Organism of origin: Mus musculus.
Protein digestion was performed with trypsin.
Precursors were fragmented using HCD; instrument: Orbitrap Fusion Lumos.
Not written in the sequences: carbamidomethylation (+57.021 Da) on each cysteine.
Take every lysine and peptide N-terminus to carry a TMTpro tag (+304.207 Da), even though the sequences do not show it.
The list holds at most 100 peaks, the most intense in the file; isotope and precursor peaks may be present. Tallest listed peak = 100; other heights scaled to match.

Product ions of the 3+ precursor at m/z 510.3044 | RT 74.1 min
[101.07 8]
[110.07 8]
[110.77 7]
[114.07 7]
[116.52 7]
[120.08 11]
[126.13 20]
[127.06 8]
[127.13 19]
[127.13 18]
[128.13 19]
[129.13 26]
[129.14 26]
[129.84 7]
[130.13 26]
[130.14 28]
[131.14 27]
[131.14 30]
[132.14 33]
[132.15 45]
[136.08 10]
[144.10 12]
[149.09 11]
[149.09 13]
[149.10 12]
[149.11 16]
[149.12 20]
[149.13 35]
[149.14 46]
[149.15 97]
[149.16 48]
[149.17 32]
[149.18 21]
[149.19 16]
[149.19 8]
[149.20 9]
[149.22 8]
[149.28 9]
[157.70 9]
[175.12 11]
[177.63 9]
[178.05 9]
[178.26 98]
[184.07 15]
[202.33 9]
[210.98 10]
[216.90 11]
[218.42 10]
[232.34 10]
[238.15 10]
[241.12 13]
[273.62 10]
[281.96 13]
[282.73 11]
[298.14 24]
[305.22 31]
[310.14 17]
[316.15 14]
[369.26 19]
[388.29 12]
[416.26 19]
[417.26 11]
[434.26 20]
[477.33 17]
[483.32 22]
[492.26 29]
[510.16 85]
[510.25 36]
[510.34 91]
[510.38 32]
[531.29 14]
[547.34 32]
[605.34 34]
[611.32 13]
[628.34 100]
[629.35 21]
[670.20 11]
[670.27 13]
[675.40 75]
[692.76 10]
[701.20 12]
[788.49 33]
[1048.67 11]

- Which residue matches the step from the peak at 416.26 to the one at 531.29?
  Observed difference: 115.03. Matching residue: aspartate (D). Residue mass: 115.03.

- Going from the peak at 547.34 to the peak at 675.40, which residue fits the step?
  The gap amounts to 128.06; the matching residue is glutamine (Q) at residue mass 128.06.

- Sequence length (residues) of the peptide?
  A total of 10 residues.

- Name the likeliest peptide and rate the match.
  ELQLIPDQLR
Reliability: very high

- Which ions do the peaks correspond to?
  101.07 is Q immonium, 126.13 is reporter, 127.13 is reporter, 127.13 is reporter, 128.13 is reporter, 129.13 is reporter, 129.14 is reporter, 130.13 is reporter, 130.14 is reporter, 131.14 is reporter, 131.14 is reporter, 132.14 is reporter, 132.15 is reporter, 175.12 is y1, 305.22 is whole tag, 416.26 is y3, 417.26 is y3 isotope, 434.26 is b1, 531.29 is y4, 547.34 is b2, 611.32 is y5-NH3, 628.34 is y5, 629.35 is y5 isotope, 675.40 is b3, 788.49 is b4

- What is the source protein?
  Nuclear pore complex protein Nup88 (Nup88, Q8CEC0), residues 676 to 685.